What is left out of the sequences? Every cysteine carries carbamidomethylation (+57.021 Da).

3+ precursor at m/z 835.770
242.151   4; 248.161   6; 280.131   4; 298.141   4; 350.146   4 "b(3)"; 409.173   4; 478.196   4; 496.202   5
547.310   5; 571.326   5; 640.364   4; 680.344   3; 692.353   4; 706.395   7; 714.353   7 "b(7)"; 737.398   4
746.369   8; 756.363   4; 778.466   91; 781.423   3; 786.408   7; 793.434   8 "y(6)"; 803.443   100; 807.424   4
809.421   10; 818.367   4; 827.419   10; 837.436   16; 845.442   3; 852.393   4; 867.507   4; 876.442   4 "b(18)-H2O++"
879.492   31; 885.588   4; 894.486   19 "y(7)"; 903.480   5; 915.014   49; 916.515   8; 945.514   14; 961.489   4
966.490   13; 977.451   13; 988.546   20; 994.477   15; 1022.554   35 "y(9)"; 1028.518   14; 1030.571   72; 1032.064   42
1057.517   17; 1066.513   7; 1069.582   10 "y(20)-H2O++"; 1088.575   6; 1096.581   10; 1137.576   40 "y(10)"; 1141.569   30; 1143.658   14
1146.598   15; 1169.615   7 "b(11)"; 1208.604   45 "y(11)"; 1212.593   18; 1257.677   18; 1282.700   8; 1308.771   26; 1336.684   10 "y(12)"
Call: (-17.03)-QTHPGPLKDVLQADGATGWVLYR [90%]
Modifications: cyclisation to pyroglutamate on the N-terminus
Elemental formula: C114H173N31O33
Matched intensity: 19%
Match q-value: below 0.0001
Protein: p97 protein (BN1205_055600, B9QIN9)
Taxon: Toxoplasma gondii

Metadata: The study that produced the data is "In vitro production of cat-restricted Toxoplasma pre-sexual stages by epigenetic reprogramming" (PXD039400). Species in the dataset: Homo sapiens and Toxoplasma gondii RH. The study tests whether the transcription factors AP2XII-1 and AP2XI-2 repress merozoite genes in Toxoplasma tachyzoites. Human fibroblasts were infected with an RH strain in which both factors carry auxin-inducible degrons. The cells were treated with indole-3-acetic acid for 24, 32 or 48 h or mock-treated, and whole-proteome changes were measured in three biological replicates per condition. The digesting enzyme was trypsin. Mass spectrometer: Q Exactive HF.